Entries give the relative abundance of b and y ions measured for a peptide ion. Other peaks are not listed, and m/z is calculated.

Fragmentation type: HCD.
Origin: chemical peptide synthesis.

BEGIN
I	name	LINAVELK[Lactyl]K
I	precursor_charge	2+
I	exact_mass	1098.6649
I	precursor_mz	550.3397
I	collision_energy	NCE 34
#m/z,intensidad,asignación
147.113,282,y1
227.175,302,b2
341.218,153,b3
344.716,29,y5++
347.229,373,y2
412.255,38,b4
460.313,282,y3
589.356,320,y4
688.424,365,y5
759.461,236,y6
873.504,999,y7
986.588,112,y8
END

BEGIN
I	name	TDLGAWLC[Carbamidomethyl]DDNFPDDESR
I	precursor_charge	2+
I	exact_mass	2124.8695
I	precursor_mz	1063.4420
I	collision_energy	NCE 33
#m/z,intensidad,asignación
175.119,218,y1
217.082,156,b2
262.151,237,y2
330.166,102,b3
387.187,85,b4
391.194,271,y3
458.225,193,b5
506.221,320,y4
644.304,130,b6
718.300,999,y6
757.388,94,b7
865.369,162,y7
979.412,329,y8
1094.438,255,y9
1209.465,196,y10
1369.496,551,y11
1482.580,443,y12
1668.659,173,y13
END

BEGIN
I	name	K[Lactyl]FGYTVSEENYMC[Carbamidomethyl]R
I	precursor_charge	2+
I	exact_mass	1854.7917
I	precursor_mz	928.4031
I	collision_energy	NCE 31
#m/z,intensidad,asignación
175.119,999,y1
348.192,128,b2
405.213,362,b3
557.259,17,b9++
568.277,27,b4
669.324,103,b5
768.393,24,b6
984.467,28,b8
END